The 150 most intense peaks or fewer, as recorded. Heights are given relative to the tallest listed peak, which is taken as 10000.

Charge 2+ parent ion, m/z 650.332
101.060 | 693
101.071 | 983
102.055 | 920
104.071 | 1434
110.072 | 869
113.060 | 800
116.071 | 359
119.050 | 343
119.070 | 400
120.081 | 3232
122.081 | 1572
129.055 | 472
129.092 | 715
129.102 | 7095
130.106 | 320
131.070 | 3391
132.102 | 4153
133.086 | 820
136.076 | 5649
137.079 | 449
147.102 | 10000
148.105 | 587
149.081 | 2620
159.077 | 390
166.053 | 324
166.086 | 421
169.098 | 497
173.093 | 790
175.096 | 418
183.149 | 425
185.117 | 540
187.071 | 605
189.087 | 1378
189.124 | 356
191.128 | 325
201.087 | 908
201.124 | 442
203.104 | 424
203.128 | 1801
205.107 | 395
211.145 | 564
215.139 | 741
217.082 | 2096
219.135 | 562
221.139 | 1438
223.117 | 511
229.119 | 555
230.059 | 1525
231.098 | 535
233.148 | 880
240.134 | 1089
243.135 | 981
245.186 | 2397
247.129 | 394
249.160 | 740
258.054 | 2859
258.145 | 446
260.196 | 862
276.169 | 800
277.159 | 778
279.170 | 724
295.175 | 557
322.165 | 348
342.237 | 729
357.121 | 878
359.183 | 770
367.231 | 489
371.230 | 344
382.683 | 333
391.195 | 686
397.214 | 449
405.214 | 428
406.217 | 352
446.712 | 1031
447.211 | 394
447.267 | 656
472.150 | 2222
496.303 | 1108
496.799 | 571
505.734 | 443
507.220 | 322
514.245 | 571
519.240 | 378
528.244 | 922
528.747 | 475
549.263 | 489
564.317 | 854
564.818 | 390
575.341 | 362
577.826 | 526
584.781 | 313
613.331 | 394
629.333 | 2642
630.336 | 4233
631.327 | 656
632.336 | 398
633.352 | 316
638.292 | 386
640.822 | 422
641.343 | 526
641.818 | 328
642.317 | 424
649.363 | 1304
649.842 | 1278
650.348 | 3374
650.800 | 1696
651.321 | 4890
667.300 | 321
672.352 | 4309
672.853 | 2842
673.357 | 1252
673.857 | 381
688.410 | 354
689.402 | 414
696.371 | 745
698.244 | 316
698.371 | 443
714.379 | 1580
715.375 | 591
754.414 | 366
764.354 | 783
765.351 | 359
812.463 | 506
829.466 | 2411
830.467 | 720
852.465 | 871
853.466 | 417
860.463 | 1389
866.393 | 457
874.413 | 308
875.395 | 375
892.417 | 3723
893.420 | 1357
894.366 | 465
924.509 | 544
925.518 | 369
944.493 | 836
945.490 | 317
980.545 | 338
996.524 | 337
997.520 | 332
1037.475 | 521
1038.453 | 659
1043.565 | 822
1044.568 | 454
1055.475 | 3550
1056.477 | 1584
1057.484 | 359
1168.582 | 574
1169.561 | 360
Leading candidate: KEFGSSQQYLL, almost certain
Modified residues: none; Formula: C59H90N14O19; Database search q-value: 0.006; Organism: Homo sapiens; Neutral mass: 1298.649 Da; Residues the ladder does not order: K1-E2, G4-S5, S6-Q7
Peaks accounted for: 136.076 = Imm-Y, 132.102 = y(1), 892.417 = b(8), 1055.475 = b(9), 120.081 = Imm-F, 245.186 = y(2), 1056.477 = b(9) 13C, 893.420 = b(8) 13C, 240.134 = b(2)-H2O, 446.712 = b(8)++, 101.071 = Imm-Q, 528.244 = b(9)++, 102.055 = Imm-E, 764.354 = b(7), 1038.453 = b(9)-NH3, 1037.475 = b(9)-H2O, 549.263 = b(5), 528.747 = b(9)++ 13C, 137.079 = Imm-Y 13C, 258.145 = b(2), 405.214 = b(3), 447.211 = b(8)++ 13C, 519.240 = b(9)-H2O++, 875.395 = b(8)-NH3, 765.351 = b(7) 13C, 1057.484 = b(9) 13C2, 382.683 = b(7)++, 507.220 = internal-SQQY, 584.781 = b(10)++, 874.413 = b(8)-H2O

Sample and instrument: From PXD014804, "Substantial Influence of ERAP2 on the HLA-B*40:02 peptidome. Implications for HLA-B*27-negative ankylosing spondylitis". Material from Homo sapiens was analysed. Data were acquired on peptides that had not been treated with a protease. Run on Q Exactive, fragmented with HCD.